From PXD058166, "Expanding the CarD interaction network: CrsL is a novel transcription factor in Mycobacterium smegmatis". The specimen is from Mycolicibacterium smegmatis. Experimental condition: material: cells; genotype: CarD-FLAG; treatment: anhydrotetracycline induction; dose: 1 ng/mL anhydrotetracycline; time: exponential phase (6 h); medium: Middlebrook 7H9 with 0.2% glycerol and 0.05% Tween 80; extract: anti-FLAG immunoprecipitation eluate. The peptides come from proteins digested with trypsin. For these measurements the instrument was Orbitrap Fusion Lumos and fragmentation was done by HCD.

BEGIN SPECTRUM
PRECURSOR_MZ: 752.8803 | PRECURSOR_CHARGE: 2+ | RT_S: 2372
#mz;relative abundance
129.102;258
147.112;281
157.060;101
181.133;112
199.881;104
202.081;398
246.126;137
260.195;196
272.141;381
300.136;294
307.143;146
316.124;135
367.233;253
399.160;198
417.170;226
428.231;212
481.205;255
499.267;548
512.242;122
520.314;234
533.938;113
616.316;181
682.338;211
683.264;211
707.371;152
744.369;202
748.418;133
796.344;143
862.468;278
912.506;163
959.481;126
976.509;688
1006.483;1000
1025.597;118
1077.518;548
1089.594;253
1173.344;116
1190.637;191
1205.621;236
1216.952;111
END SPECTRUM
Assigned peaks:
- y1 +K, 147.112
- y2 +C(cam), 307.143
- y4 +SS, 481.205
- y6 +SD, 683.264
- y7 +L, 796.344
- y9 +PI, 1006.483
- y10 +A, 1077.518
- y11 +K, 1205.621
- b2 +(+26)-C(cam)L, 300.136
- b3 +K, 428.231
- b4 +A, 499.267
- y1-H2O, 129.102
- a2, 272.141
- parent-NH3^2, 744.369
Rank 1: (+26)-C(cam)LKAPILSDSSC(cam)K, probable
Modified residues: an acetaldehyde adduct on the N-terminus, carbamidomethylation on C1 and carbamidomethylation on C12
Calculated monoisotopic mass: 1503.7425 Da
Error: +2.3 ppm
Bonds covered: 8 of 12
Source protein: Serine protease 1 (PRSS1, P00760)
Taxon: Bos taurus
Order not fixed by the main ion series: C1-L2, P5-I6, S8-D9